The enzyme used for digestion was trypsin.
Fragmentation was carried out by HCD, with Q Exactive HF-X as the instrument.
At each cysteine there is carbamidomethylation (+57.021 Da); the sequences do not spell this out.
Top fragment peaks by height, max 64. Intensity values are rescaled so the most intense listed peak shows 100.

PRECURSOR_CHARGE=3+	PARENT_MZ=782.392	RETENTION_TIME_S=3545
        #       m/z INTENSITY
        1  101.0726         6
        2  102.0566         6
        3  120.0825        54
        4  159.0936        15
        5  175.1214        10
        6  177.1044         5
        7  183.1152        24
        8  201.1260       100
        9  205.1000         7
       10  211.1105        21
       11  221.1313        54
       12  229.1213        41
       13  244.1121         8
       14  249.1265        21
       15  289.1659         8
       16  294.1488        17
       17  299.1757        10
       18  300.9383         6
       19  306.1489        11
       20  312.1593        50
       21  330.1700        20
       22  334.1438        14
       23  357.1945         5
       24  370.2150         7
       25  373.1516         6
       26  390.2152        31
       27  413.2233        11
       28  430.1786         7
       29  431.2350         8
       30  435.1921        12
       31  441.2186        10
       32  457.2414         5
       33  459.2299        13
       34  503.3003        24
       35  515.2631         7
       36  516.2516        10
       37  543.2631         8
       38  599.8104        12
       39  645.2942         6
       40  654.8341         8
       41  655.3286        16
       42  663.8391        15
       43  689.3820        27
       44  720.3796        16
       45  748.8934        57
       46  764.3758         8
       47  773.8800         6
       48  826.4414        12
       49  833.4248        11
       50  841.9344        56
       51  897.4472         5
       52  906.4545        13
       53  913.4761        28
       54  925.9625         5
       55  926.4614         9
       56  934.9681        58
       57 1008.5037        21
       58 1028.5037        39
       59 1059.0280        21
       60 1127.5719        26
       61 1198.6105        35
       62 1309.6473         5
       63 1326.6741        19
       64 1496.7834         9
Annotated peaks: [(175.1214, "y1"), (289.1659, "y2"), (390.2152, "y3"), (503.3003, "y4"), (689.3820, "y5"), (826.4414, "y6"), (913.4761, "y7"), (457.2414, "y7++"), (1028.5037, "y8"), (1127.5719, "y9"), (1198.6105, "y10"), (599.8104, "y10++"), (1326.6741, "y11"), (663.8391, "y11++"), (720.3796, "y12++"), (1496.7834, "y13"), (748.8934, "y13++"), (841.9344, "y14++"), (906.4545, "y15++"), (934.9681, "y16++"), (1008.5037, "y17++"), (1059.0280, "y18++"), (229.1213, "b2"), (330.1700, "b3"), (1309.6473, "y11-NH3"), (654.8341, "y11-H2O++"), (655.3286, "y11-NH3++"), (833.4248, "y14-NH3++"), (897.4472, "y15-H2O++"), (925.9625, "y16-H2O++"), (926.4614, "y16-NH3++"), (211.1105, "b2-H2O"), (312.1593, "b3-H2O"), (459.2299, "b4-H2O"), (516.2516, "b5-H2O"), (645.2942, "b6-H2O"), (102.0566, "a1"), (201.1260, "a2"), (177.1044, "FG-CO internal"), (205.1000, "FG internal"), (221.1313, "TF-CO internal"), (244.1121, "WG internal"), (249.1265, "TF internal"), (299.1757, "GLQ internal"), (306.1489, "TFG internal"), (334.1438, "FGE internal"), (357.1945, "WGL internal"), (370.2150, "GLQA internal"), (430.1786, "GEWG internal"), (435.1921, "TFGE internal"), (101.0726, "imm Q"), (120.0825, "imm F"), (159.0936, "imm W")]
Best hit: EVTFGEWGLQAVDSHWITNR
Assignment confidence: 0.99
PTMs: none
Elemental formula: C106H153N29O32
Calculated monoisotopic mass: 2344.1236 Da
Bonds covered: 18 of 19
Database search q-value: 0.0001
Observed mass: 2344.154 Da
Residues the ladder does not order: E1-V2